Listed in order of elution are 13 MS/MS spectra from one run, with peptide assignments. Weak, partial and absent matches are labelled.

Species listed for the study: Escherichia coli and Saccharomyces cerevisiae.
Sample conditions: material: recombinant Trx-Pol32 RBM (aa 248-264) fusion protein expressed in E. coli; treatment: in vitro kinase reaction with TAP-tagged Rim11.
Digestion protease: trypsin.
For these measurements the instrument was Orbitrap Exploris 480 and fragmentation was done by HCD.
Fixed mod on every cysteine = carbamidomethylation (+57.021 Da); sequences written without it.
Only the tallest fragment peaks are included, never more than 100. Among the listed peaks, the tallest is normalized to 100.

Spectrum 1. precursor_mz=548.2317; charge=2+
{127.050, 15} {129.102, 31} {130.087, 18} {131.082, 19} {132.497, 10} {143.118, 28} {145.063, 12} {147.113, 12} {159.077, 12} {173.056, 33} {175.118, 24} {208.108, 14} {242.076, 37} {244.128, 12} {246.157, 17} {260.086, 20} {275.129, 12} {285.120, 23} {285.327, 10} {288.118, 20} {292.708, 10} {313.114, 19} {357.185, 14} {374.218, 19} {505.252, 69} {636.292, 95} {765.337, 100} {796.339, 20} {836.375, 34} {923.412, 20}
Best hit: GDSAEMMQAR
Assignment confidence: confident
Mods: none
Elemental formula: C41H70N14O17S2
Monoisotopic mass: 1094.4485 Da
Matched intensity: 72%
Species: Escherichia coli
Peak labels: 131.082 = internal SA-CO; 145.063 = a2; 159.077 = internal SA; 173.056 = b2; 175.118 = y1; 242.076 = b3-H2O; 246.157 = y2; 260.086 = b3; 288.118 = internal SAE; 313.114 = b4-H2O; 357.185 = y3-NH3; 374.218 = y3; 505.252 = y4; 636.292 = y5; 765.337 = y6; 836.375 = y7; 923.412 = y8

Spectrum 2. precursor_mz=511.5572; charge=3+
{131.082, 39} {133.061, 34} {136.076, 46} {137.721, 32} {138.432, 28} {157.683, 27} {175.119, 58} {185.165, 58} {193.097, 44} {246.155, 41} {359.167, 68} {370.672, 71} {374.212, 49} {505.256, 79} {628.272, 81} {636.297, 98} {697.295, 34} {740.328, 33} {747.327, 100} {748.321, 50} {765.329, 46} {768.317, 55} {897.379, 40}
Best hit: SRDPGDS[-18.0106]AEMMQAR
Assignment confidence: leaning
Other possibilities: SRDPGDSAE[-18.0106]MMQAR - doubtful
Species: Escherichia coli
Peak labels (first sequence): 175.119 = y1; 246.155 = y2; 359.167 = b3; 374.212 = y3; 505.256 = y4; 628.272 = b6; 636.297 = y5; 697.295 = b7; 740.328 = a8; 747.327 = y6-H2O; 748.321 = y6-NH3; 765.329 = y6; 768.317 = b8; 897.379 = b9

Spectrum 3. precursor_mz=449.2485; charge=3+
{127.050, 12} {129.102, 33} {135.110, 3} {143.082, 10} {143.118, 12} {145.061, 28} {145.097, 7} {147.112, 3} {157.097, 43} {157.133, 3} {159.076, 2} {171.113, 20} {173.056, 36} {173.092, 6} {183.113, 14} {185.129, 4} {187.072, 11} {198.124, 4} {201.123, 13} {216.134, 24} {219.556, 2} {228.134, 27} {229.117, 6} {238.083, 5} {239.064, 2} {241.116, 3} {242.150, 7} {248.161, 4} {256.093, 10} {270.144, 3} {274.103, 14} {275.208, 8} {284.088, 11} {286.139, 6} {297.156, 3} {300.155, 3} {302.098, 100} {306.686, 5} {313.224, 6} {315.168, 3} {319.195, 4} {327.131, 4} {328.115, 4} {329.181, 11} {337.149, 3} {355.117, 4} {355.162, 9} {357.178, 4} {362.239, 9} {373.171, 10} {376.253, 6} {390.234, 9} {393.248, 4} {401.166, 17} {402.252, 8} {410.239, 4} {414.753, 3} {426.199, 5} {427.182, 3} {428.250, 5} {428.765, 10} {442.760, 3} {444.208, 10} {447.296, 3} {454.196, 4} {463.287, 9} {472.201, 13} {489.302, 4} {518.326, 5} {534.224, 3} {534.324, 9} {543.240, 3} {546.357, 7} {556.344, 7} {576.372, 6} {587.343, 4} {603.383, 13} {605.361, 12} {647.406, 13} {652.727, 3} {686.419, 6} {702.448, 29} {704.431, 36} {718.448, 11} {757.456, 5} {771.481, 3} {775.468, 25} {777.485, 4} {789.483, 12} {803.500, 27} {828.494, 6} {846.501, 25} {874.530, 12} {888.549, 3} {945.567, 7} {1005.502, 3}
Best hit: N[+0.9840]GEVAATKVGALSK
Assignment confidence: confident
Mods: deamidation on N1
Elemental formula: C57H100N16O21
Monoisotopic mass: 1344.7249 Da
Matched intensity: 49%
Species: Escherichia coli
Peak labels: 129.102 = y1-H2O; 145.061 = a2; 147.112 = y1; 173.056 = b2; 201.123 = y4-NH3^2; 216.134 = y2-H2O; 228.134 = internal VGA; 242.150 = internal VAA; 274.103 = a3; 284.088 = b3-H2O; 286.139 = internal GEV; 300.155 = internal EVA; 302.098 = b3; 329.181 = internal GALS; 357.178 = internal GEVA; 373.171 = a4; 393.248 = y8-H2O^2; 401.166 = b4; 402.252 = y8^2; 428.765 = y9-H2O^2; 444.208 = a5; 454.196 = b5-H2O; 472.201 = b5; 543.240 = b6; 556.344 = y6-H2O; 587.343 = y12^2; 702.448 = y7; 803.500 = y8; 874.530 = y9; 945.567 = y10

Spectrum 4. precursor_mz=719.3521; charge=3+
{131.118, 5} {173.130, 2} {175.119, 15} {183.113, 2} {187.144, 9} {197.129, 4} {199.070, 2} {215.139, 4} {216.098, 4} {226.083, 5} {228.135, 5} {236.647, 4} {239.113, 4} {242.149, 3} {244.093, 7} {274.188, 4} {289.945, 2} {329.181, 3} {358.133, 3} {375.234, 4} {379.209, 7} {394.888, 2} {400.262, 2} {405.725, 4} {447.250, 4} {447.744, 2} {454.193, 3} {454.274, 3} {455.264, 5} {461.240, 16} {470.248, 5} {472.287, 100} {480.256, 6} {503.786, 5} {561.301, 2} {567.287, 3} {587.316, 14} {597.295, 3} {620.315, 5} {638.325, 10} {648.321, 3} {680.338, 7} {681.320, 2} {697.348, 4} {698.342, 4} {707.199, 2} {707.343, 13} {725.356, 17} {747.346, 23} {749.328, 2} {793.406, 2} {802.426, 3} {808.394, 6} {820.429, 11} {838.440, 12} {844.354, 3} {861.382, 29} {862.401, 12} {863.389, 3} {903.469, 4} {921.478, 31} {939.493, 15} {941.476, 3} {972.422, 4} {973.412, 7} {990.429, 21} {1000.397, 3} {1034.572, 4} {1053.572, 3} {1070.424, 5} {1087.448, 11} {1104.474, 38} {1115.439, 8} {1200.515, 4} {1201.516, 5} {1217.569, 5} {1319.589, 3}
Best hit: LQHTSASLTLNENCDPTVR
Assignment confidence: confident
Mods: only the fixed ones
Elemental formula: C88H146N28O33S
Monoisotopic mass: 2155.0328 Da
Matched intensity: 78%
Species: Escherichia coli
Peak labels: 175.119 = y1; 187.144 = internal LT-CO; 197.129 = internal LT-H2O; 215.139 = internal LT; 216.098 = internal NE-CO; 226.083 = internal NE-H2O; 228.135 = y4-NH3^2; 236.647 = y4^2; 239.113 = internal HT; 242.149 = b2; 244.093 = internal NE; 274.188 = y2; 329.181 = internal TLN; 358.133 = internal NEN; 375.234 = y3; 379.209 = b3; 454.274 = y4-H2O; 455.264 = y4-NH3; 461.240 = b9-H2O^2; 470.248 = b9^2; 472.287 = y4; 480.256 = b4; 567.287 = b5; 587.316 = y5; 620.315 = b6-H2O; 638.325 = b6; 707.343 = b7-H2O; 725.356 = b7; 747.346 = y6; 820.429 = b8-H2O; 838.440 = b8; 844.354 = y7-NH3; 861.382 = y7; 921.478 = b9-H2O; 939.493 = b9; 972.422 = y8-H2O; 973.412 = y8-NH3; 990.429 = y8; 1034.572 = b10-H2O; 1087.448 = y9-NH3; 1104.474 = y9

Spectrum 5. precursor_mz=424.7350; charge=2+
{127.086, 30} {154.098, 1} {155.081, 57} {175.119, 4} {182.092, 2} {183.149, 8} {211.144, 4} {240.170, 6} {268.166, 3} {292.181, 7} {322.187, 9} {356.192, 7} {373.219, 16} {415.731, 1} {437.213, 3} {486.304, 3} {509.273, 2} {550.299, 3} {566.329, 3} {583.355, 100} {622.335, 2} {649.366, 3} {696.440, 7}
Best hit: QAVLDFR
Assignment confidence: fairly confident
Mods: none
Elemental formula: C38H61N11O11
Monoisotopic mass: 847.4552 Da
Matched intensity: 10%
Species: Escherichia coli
Peak labels: 175.119 = y1; 182.092 = b2-H2O; 322.187 = y2; 415.731 = parent-H2O^2; 437.213 = y3; 509.273 = b5-H2O; 550.299 = y4; 649.366 = y5

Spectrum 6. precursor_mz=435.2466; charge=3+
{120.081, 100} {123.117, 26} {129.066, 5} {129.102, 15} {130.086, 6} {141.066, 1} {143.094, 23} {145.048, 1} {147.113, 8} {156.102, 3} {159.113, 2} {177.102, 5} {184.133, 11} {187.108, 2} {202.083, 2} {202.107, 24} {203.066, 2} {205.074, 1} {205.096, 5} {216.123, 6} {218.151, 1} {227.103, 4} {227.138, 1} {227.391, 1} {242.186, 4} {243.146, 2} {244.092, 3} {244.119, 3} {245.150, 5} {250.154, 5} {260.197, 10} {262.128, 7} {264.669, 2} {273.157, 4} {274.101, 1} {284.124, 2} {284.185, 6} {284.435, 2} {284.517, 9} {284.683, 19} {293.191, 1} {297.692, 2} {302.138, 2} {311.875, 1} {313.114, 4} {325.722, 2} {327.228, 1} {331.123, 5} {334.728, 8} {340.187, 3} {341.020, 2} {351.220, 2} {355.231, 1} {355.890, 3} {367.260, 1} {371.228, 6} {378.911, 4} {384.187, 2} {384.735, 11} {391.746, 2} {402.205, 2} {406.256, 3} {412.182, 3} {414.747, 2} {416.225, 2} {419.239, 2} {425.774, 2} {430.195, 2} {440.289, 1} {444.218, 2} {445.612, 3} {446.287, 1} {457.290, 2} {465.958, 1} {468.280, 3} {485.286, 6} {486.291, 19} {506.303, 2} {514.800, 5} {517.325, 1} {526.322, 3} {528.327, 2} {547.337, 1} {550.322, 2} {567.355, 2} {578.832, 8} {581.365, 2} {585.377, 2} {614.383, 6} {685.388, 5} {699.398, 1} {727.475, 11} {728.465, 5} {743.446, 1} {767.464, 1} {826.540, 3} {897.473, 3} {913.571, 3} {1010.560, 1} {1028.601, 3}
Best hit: FGAN[+0.9840]SVLKPEIK
Assignment confidence: confident
Mods: deamidation on N4
Elemental formula: C60H98N14O18
Monoisotopic mass: 1302.7184 Da
Matched intensity: 44%
Species: Escherichia coli
Peak labels: 120.081 = imm. F; 129.102 = y1-H2O; 130.086 = y1-NH3; 147.113 = y1; 177.102 = a2; 205.096 = b2; 242.186 = y2-H2O; 244.092 = internal GAN[+0.9840]; 260.197 = y2; 274.101 = internal AN[+0.9840]S; 331.123 = internal GAN[+0.9840]S; 340.187 = internal PEI; 355.231 = y6-H2O^2; 371.228 = y3-H2O; 457.290 = y8^2; 468.280 = y4-H2O; 486.291 = y4; 514.800 = y9^2; 550.322 = y10^2; 578.832 = y11^2; 614.383 = y5; 727.475 = y6; 826.540 = y7; 913.571 = y8; 1028.601 = y9

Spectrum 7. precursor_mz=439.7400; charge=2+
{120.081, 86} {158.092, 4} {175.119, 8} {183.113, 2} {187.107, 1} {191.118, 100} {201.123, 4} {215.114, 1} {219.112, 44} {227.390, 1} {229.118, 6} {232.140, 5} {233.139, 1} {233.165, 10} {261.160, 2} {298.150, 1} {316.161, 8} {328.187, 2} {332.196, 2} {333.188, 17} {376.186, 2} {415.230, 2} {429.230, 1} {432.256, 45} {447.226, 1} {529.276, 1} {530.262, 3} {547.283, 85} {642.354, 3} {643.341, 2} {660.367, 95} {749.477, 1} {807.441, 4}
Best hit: AFLDVTGR
Assignment confidence: confident
Mods: none
Elemental formula: C39H63N11O12
Monoisotopic mass: 877.4658 Da
Matched intensity: 98%
Species: Escherichia coli
Peak labels: 120.081 = imm. F; 158.092 = y1-NH3; 175.119 = y1; 183.113 = internal VT-H2O; 191.118 = a2; 201.123 = internal VT; 215.114 = y2-NH3; 219.112 = b2; 229.118 = internal LD; 232.140 = y2; 233.165 = internal FL-CO; 261.160 = internal FL; 316.161 = y3-NH3; 328.187 = internal LDV; 332.196 = b3; 333.188 = y3; 376.186 = internal FLD; 415.230 = y4-NH3; 432.256 = y4; 447.226 = b4; 529.276 = y5-H2O; 547.283 = y5; 642.354 = y6-H2O; 643.341 = y6-NH3; 660.367 = y6; 807.441 = y7

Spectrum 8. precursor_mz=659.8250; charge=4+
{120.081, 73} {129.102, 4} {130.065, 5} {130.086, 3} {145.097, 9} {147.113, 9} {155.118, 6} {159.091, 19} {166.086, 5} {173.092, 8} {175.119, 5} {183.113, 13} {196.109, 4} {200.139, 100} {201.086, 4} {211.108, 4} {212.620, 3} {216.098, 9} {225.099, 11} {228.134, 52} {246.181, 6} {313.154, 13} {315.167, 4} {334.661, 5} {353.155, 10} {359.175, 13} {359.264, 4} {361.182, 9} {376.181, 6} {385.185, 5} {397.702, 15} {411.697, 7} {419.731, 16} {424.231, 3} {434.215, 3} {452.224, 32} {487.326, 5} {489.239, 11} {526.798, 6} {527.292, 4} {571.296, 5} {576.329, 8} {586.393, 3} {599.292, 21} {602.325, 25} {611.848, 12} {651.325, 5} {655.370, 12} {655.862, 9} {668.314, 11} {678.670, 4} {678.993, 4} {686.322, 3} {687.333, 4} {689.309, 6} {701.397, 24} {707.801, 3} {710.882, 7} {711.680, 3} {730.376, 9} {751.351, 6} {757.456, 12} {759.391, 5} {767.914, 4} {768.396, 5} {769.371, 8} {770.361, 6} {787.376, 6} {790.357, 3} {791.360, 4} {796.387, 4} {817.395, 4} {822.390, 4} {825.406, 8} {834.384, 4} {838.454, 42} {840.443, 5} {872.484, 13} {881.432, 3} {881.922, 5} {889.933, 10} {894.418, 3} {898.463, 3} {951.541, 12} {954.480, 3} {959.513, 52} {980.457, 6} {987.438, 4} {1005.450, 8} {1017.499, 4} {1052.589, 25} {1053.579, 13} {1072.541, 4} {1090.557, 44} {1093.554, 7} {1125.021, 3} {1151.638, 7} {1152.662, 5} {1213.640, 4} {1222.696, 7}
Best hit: HSQVFSTAEDNQ[-17.0265]SAVTIHVLQGER
Assignment confidence: leaning
Other possibilities: HSQVFSTAEDN[-17.0265]QSAVTIHVLQGER - doubtful
Peak labels (first sequence): 120.081 = imm. F; 145.097 = internal TA-CO; 173.092 = internal TA; 175.119 = y1; 200.139 = internal QV-CO; 201.086 = internal AE; 216.098 = internal SQ; 225.099 = b2; 228.134 = internal QV; 315.167 = internal SQV; 334.661 = b6-H2O^2; 353.155 = b3; 361.182 = y3; 385.185 = b7-H2O^2; 419.731 = y7^2; 424.231 = a4; 434.215 = b4-H2O; 452.224 = b4; 489.239 = y4; 526.798 = y9^2; 571.296 = a5; 576.329 = y10^2; 599.292 = b5; 602.325 = y5; 611.848 = y11^2; 655.370 = y12^2; 668.314 = b6-H2O; 678.993 = b19^3; 686.322 = b6; 701.397 = y6; 707.801 = b13^2; 710.882 = y13^2; 759.391 = y14-NH3^2; 767.914 = y14^2; 769.371 = b7-H2O; 770.361 = b7-NH3; 787.376 = b7; 825.406 = y15^2; 834.384 = b16-H2O^2; 838.454 = y7; 881.432 = y16-NH3^2; 889.933 = y16^2; 951.541 = y8; 987.438 = b9; 1052.589 = y9; 1151.638 = y10; 1222.696 = y11

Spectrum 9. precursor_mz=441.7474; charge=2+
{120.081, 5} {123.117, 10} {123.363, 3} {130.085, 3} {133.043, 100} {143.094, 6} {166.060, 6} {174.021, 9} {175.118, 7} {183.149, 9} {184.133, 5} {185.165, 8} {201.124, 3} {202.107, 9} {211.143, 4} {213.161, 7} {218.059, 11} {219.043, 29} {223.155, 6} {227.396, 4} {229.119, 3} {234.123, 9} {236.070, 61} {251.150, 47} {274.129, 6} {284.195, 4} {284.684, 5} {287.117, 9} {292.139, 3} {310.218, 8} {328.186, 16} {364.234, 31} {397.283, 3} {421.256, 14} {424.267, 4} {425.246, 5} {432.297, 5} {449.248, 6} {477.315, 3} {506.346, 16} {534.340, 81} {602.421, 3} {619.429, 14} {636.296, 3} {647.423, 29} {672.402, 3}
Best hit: IHILGICG
Assignment confidence: confident
Mods: only the fixed ones
Elemental formula: C39H67N11O10S
Monoisotopic mass: 881.4793 Da
Matched intensity: 66%
Species: Escherichia coli
Peak labels: 133.043 = imm. C(cam); 218.059 = y2-H2O; 223.155 = a2; 236.070 = y2; 251.150 = b2; 284.195 = internal ILG; 364.234 = b3; 397.283 = internal ILGI; 421.256 = internal HILG; 477.315 = b4; 506.346 = a5; 534.340 = b5; 619.429 = a6; 647.423 = b6

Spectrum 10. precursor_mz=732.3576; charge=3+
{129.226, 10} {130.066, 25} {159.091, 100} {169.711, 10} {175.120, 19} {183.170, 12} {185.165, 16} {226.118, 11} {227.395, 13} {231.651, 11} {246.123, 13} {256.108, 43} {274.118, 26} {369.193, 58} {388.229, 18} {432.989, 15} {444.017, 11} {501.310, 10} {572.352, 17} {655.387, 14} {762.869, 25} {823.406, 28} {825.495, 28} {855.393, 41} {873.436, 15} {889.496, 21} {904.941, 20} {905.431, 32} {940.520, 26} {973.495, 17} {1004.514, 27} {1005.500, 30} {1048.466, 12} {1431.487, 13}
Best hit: WSLVGEHNMHN[+0.9840]GLM[+15.9949]AIAAAR
Assignment confidence: fairly confident
Mods: deamidation on N11 and oxidation on M14
Elemental formula: C94H147N29O28S2
Monoisotopic mass: 2194.0412 Da
Matched intensity: 65%
Species: Escherichia coli
Peak labels: 159.091 = imm. W; 175.120 = y1; 246.123 = a2; 256.108 = b2-H2O; 274.118 = b2; 369.193 = b3-H2O; 388.229 = y4; 501.310 = y5; 572.352 = y6; 655.387 = y7-CH4SO; 825.495 = y9-CH4SO; 855.393 = y16^2; 889.496 = y9; 904.941 = y17^2; 905.431 = b8-H2O; 940.520 = y10-CH4SO; 1004.514 = y10

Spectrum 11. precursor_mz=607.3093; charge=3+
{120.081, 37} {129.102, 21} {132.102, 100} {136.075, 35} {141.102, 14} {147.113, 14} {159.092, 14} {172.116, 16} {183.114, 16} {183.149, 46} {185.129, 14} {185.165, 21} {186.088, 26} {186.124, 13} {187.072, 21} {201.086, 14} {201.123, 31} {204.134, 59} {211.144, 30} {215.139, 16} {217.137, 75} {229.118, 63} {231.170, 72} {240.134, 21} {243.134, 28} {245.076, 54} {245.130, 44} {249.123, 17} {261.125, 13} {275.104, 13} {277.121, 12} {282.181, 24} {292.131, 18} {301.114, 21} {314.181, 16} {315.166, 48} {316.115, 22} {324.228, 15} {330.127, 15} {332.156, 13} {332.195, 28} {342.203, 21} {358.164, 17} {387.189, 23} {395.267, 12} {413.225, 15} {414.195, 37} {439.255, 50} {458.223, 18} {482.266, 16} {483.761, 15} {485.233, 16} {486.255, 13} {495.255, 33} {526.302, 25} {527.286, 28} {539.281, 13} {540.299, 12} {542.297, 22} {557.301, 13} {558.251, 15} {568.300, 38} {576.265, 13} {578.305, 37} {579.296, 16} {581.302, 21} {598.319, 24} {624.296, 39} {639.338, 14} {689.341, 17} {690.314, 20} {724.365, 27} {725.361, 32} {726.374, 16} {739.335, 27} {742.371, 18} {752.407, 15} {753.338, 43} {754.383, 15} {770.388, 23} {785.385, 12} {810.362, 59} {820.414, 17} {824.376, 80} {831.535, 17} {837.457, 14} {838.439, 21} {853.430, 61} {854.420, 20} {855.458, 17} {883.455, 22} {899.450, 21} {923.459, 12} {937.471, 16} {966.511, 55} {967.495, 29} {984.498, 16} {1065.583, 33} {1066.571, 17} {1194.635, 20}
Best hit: unassigned

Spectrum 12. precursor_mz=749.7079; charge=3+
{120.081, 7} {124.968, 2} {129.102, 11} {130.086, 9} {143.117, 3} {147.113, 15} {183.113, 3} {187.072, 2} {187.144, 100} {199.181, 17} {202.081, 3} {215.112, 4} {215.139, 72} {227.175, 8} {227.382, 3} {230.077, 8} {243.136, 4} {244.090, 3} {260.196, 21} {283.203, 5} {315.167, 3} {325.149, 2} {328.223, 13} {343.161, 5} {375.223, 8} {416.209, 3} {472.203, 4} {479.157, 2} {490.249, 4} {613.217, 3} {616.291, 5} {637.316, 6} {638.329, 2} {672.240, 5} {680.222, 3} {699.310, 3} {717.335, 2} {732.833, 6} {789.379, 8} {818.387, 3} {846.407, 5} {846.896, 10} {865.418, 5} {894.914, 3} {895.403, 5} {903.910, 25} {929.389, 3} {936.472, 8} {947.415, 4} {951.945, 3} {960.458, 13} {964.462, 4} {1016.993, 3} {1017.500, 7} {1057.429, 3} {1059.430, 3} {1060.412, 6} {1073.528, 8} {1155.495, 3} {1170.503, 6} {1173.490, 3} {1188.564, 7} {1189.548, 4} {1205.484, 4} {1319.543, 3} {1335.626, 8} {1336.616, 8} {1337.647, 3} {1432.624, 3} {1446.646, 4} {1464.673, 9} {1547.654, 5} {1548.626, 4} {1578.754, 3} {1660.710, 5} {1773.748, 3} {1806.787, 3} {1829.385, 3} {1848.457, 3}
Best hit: TLILN[+0.9840]NLEFDHADIFDDLK
Assignment confidence: tentative
Other possibilities: TLILNN[+0.9840]LEFDHADIFDDLK - tentative
Species: Escherichia coli
Peak labels (first sequence): 120.081 = imm. F; 129.102 = y1-H2O; 130.086 = y1-NH3; 147.113 = y1; 187.072 = internal AD; 187.144 = a2; 199.181 = internal LI-CO; 202.081 = internal N[+0.9840]N-CO; 215.139 = b2; 227.175 = internal LI; 230.077 = internal N[+0.9840]N; 243.136 = internal LE; 260.196 = y2; 328.223 = b3; 343.161 = internal LN[+0.9840]N; 375.223 = y3; 472.203 = internal N[+0.9840]NLE; 490.249 = y4; 637.316 = y5; 732.833 = y12^2; 789.379 = y13^2; 846.407 = y14^2; 865.418 = y7; 894.914 = y15-H2O^2; 895.403 = y15-NH3^2; 903.910 = y15^2; 936.472 = y8; 951.945 = y16-NH3^2; 960.458 = y16^2; 1016.993 = y17^2; 1073.528 = y9; 1188.564 = y10; 1335.626 = y11; 1446.646 = y12-H2O; 1464.673 = y12; 1806.787 = y15

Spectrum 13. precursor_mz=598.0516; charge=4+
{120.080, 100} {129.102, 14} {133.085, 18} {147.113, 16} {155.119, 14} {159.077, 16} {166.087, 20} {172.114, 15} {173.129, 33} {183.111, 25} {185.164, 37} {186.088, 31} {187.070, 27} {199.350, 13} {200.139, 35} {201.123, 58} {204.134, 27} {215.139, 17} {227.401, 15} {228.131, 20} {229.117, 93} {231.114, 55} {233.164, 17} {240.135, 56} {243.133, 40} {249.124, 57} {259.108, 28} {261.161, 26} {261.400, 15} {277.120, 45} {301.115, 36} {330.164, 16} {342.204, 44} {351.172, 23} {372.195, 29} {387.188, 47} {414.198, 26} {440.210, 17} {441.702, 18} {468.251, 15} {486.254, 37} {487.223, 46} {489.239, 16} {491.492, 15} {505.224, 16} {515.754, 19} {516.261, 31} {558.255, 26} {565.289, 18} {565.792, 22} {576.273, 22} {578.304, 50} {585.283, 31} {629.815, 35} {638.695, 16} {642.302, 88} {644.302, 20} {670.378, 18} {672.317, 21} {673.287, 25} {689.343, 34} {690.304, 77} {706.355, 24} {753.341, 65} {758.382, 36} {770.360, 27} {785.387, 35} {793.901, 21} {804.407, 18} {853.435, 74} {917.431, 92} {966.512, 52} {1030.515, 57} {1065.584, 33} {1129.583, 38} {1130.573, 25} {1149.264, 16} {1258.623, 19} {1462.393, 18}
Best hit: not identified